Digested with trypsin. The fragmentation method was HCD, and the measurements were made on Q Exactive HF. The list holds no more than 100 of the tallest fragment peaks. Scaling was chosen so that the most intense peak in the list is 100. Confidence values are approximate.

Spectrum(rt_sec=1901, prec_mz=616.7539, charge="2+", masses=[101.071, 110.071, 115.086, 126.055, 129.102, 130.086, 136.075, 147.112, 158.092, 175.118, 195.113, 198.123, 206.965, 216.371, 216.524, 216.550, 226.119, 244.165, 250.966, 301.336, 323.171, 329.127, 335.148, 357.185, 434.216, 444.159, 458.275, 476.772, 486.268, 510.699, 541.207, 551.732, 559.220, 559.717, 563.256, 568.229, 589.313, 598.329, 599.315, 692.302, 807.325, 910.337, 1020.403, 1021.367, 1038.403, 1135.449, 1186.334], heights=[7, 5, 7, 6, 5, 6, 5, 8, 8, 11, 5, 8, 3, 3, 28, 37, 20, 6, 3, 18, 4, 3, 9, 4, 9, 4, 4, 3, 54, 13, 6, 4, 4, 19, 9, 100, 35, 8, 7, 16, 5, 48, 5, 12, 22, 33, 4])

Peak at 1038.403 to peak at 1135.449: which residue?
With a residue mass of 97.053, proline (P) matches the gap of 97.046.

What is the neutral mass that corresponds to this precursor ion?
The expression (m/z − 1.00728) × 2 evaluates to 1231.493 Da.

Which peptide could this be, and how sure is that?
PPQCDEEVCGR [0.99]

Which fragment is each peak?
175.118 is y1, 335.148 is y3, 434.216 is y4, 563.256 is y5, 692.302 is y6, 807.325 is y7, 910.337 is y8, 1038.403 is y9, 1135.449 is y10, 568.229 is y10++, 195.113 is b2, 323.171 is b3, 541.207 is b5, 158.092 is y1-NH3, 1021.367 is y9-NH3, 510.699 is y9-H2O++, 559.220 is y10-H2O++, 559.717 is y10-NH3++, 198.123 is int. PQ-CO, 226.119 is int. PQ, 329.127 is int. PQC, 101.071 is imm Q

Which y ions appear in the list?
y1, y3, y4, y5, y6, y7, y8, y9 and y10.

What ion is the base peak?
m/z 568.229 is identified as y10++, representing the last 10 residues (PQCDEEVCGR), charge 2+.

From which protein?
Prostamide/prostaglandin F synthase (Prxl2b, Q9DB60), residues 191 to 201.

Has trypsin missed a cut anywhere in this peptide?
Zero missed sites.